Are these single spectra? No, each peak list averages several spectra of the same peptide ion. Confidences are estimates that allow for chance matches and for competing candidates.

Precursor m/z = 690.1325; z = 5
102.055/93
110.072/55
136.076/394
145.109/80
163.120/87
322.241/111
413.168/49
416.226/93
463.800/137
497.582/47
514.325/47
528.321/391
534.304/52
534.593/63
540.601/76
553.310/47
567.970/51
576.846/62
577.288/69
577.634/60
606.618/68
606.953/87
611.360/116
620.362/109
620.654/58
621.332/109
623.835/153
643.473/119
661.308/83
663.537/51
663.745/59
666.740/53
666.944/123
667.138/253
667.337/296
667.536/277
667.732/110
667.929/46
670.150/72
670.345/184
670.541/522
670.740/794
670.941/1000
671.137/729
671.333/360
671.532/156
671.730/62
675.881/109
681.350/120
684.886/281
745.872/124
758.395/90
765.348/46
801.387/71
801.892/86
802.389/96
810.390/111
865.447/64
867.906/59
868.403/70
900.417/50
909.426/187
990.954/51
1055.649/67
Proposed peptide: [+144.1021]-LLK[+144.1021]PGEEPSEYT[+79.9663]DEEDTK[+144.1021]DHSK[+144.1021]QD (prob. 80%); [+144.1021]-LLK[+144.1021]PGEEPSEY[+79.9663]TDEEDTK[+144.1021]DHSK[+144.1021]QD (prob. 10%); [+144.1021]-LLK[+144.1021]PGEEPS[+79.9663]EYTDEEDTK[+144.1021]DHSK[+144.1021]QD (prob. 5%)
Protein's organism: Mus musculus
Annotation for the first candidate:
102.055/93 (immonium E)
110.072/55 (immonium H)
136.076/394 (immonium Y)
145.109/80 (tag ion)
163.120/87 (?)
322.241/111 (b(3)^2)
413.168/49 (internal-PGEE)
416.226/93 (y(8)^3)
463.800/137 (b(6)^2)
497.582/47 (y(10)^3)
514.325/47 (?)
528.321/391 (b(7)^2)
534.304/52 (y(3))
534.593/63 (?)
540.601/76 (y(11)^3)
553.310/47 (?)
567.970/51 (?)
576.846/62 (b(8)^2)
577.288/69 (?)
577.634/60 (?)
606.618/68 (?)
606.953/87 (?)
611.360/116 (b(9)-18^2)
620.362/109 (b(9)^2)
620.654/58 (?)
621.332/109 (y(4))
623.835/153 (y(8)^2)
643.473/119 (b(3))
661.308/83 (?)
663.537/51 (?)
663.745/59 (?)
666.740/53 (?)
666.944/123 (?)
667.138/253 (?)
667.337/296 (?)
667.536/277 (?)
667.732/110 (?)
667.929/46 (?)
670.150/72 (?)
670.345/184 (?)
670.541/522 (prec-98^5)
670.740/794 (prec-98^5 13C)
670.941/1000 (prec-98^5 13C2)
671.137/729 (prec-98^5 13C3)
671.333/360 (?)
671.532/156 (?)
671.730/62 (?)
675.881/109 (b(10)-18^2)
681.350/120 (y(9)^2)
684.886/281 (b(10)^2)
745.872/124 (y(10)^2)
758.395/90 (y(5))
765.348/46 (?)
801.387/71 (y(11)-18^2)
801.892/86 (y(11)-18^2 13C)
802.389/96 (y(11)-18^2 13C2)
810.390/111 (y(11)^2)
865.447/64 (b(13)-98^2)
867.906/59 (y(12)^2)
868.403/70 (y(12)^2 13C)
900.417/50 (?)
909.426/187 (y(13)-98^2)
990.954/51 (y(14)-98^2)
1055.649/67 (b(7))

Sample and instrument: This sample is of Mus musculus origin. Dissociation method: HCD.